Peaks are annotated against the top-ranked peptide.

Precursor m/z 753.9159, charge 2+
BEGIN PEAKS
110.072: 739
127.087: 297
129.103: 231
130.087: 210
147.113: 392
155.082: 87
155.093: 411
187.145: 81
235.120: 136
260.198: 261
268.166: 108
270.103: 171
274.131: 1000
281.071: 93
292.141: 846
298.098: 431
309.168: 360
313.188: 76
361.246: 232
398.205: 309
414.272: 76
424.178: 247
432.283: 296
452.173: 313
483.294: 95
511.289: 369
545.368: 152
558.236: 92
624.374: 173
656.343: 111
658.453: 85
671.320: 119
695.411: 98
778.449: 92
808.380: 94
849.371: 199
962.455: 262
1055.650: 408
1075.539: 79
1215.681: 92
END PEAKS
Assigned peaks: [(274.131, "b3-18"), (292.141, "b3"), (110.072, "imm. H"), (298.098, "internal-HC[+57.0215]"), (1055.650, "y10"), (147.113, "y1"), (511.289, "internal-PTAQL"), (452.173, "b4"), (398.205, "internal-PTAQ"), (127.087, "a2"), (432.283, "y4"), (962.455, "b9"), (260.198, "y2"), (424.178, "a4"), (361.246, "y3"), (129.103, "y1-18"), (130.087, "y1-17"), (849.371, "b8"), (624.374, "internal-PTAQLI"), (270.103, "internal-HC[+57.0215]-28"), (545.368, "y5"), (235.120, "internal-PH"), (1215.681, "y11"), (155.082, "b2"), (658.453, "y6"), (1075.539, "b10"), (414.272, "y4-18"), (313.188, "internal-AQL")]
Candidate peptides:
  GPHC[+57.0215]PTAQLIATLK (99%)
Elemental formula: C66H111N19O19S | Share of listed intensity explained: 82% | Bond coverage: 9 of 13 | Order not shown by the fragments: G1-P2, P5-Q8

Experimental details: Species of origin: Homo sapiens. Conditions of this sample: clinical group: histologically normal; time: adult; material: platelets; extract: basic reversed-phase peptide fractionation; method: basic reversed-phase fractionation, LTQ Orbitrap Velos; fraction: 19. Spectra were acquired by HCD fragmentation.